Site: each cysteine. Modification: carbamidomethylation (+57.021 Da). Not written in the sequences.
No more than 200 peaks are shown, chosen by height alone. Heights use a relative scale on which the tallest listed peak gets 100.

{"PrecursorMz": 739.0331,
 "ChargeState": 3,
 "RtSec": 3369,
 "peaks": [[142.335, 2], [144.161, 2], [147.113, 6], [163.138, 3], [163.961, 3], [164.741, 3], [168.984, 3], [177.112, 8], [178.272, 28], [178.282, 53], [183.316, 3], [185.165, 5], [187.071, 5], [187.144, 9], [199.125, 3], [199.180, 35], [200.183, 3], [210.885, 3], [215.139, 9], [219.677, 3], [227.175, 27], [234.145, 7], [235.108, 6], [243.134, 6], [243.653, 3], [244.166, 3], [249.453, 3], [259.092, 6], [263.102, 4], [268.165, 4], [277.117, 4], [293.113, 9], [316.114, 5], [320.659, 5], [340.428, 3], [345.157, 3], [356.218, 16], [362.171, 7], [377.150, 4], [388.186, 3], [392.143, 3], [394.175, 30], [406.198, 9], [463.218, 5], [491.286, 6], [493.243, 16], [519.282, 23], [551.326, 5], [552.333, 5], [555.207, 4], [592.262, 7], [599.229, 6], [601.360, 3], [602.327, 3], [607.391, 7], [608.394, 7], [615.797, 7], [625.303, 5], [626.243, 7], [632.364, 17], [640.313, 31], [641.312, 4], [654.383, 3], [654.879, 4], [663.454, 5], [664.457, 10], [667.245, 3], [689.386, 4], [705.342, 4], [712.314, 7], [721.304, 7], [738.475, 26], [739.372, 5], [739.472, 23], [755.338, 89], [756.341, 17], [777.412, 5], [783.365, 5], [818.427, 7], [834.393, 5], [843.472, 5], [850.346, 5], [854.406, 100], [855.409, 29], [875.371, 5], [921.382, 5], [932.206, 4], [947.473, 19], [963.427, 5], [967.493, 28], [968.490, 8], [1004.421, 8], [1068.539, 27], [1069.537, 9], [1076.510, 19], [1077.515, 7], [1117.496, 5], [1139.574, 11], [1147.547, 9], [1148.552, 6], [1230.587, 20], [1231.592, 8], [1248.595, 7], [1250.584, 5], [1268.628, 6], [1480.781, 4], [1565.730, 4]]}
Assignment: IIEYIGEEEATLVDFVCSK (confidence 0.99)
Mods: only the fixed ones | Theoretical neutral mass: 2214.0766 Da | Error: +0.4 ppm | Matched intensity: 66% | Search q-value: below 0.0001 | Neutral mass: 2214.077 Da | Residues whose order the peaks leave open: none
Explained peaks:
- y1+, 147.113
- internal GE, 187.071
- internal TL-CO, 187.144
- a2+, 199.180
- a2+ isotope, 200.183
- internal TL, 215.139
- b2+, 227.175
- y2+, 234.145
- internal DF-CO, 235.108
- internal IE, 243.134
- internal EE, 259.092
- internal DF, 263.102
- internal EY, 293.113
- internal GEE, 316.114
- y5++, 320.659
- b3+, 356.218
- internal VDF, 362.171
- y3-NH3+, 377.150
- internal IEY-H2O, 388.186
- y3+, 394.175
- internal IEY, 406.198
- internal EYIG, 463.218
- a4+, 491.286
- y4+, 493.243
- b4+, 519.282
- b5+, 632.364
- y5+, 640.313
- y5+ isotope, 641.312
- b6+, 689.386
- y6+, 755.338
- y6+ isotope, 756.341
- y14-H2O++, 783.365
- b7+, 818.427
- y7+, 854.406
- y7+ isotope, 855.409
- b8+, 947.473
- y8+, 967.493
- y8+ isotope, 968.490
- y9+, 1068.539
- y9+ isotope, 1069.537
- b9+, 1076.510
- b9+ isotope, 1077.515
- y10+, 1139.574
- b10+, 1147.547
- b10+ isotope, 1148.552
- b11-H2O+, 1230.587
- b11-H2O+ isotope, 1231.592
- b11+, 1248.595
- y11+, 1268.628

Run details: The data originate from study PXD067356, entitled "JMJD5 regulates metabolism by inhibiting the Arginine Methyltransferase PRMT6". The study covers Homo sapiens and Mus musculus. Sample conditions: genotype: JMJD5 catalytically dead mutant. The proteins underwent trypsin digestion. Mass spectrometer: Orbitrap Fusion Lumos. Fragmentation method: HCD.